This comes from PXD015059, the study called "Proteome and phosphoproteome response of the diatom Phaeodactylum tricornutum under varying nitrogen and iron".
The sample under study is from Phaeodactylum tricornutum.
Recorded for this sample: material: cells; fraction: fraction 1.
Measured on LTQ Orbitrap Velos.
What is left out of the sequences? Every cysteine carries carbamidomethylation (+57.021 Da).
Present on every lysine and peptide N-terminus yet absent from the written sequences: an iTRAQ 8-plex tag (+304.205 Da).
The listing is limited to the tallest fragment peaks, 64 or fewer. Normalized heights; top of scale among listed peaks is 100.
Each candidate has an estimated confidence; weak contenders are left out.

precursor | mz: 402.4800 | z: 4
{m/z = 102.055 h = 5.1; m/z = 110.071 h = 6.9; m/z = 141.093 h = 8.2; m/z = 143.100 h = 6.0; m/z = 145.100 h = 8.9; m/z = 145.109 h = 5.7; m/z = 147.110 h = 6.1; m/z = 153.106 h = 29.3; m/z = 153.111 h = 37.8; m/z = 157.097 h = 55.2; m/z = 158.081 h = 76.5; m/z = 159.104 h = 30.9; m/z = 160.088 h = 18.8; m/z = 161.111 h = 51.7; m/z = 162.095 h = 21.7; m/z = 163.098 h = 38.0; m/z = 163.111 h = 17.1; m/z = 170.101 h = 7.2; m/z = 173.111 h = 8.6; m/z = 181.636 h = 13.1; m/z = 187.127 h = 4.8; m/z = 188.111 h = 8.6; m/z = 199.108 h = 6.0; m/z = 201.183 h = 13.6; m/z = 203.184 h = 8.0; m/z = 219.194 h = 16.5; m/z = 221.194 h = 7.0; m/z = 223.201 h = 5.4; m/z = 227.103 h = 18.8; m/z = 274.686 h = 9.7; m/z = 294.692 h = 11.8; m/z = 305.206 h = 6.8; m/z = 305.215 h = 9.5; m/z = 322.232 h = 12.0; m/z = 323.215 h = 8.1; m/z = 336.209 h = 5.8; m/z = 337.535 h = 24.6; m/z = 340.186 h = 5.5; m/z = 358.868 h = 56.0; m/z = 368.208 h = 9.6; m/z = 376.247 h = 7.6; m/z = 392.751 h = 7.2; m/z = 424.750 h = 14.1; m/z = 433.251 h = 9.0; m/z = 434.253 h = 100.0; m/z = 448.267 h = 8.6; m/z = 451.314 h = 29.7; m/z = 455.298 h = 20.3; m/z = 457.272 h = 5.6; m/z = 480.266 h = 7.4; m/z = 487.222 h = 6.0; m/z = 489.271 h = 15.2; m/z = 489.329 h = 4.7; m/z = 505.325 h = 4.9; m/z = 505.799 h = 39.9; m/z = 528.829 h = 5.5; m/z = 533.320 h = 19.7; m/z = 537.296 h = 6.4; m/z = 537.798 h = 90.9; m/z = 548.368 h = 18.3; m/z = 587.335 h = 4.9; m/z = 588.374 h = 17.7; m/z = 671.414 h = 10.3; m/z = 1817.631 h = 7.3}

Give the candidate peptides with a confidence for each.
EVPEIM[Oxidation]HK
How sure: 0.99

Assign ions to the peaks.
  102.055 imm. E
  110.071 imm. H
  294.692 y2²⁺
  305.215 intact tag
  336.209 y3-CH4SO²⁺
  340.186 internal PEI
  358.868 y6³⁺
  368.208 y3²⁺
  392.751 y4-CH4SO²⁺
  424.750 y4²⁺
  434.253 b1
  451.314 y1
  457.272 y5-CH4SO²⁺
  480.266 y5-H2O²⁺
  487.222 internal PEIM[Oxidation]
  489.271 y5²⁺
  505.325 a2
  505.799 y6-CH4SO²⁺
  533.320 b2
  537.798 y6²⁺
  587.335 y7²⁺
  588.374 y2
  671.414 y3-CH4SO

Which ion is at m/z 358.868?
The peak at m/z 358.868 is assigned to y6³⁺, which represents the last 6 residues (PEIMHK), charge 3+.

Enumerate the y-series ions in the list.
y1, y2, y3, y4, y5, y6 and y7.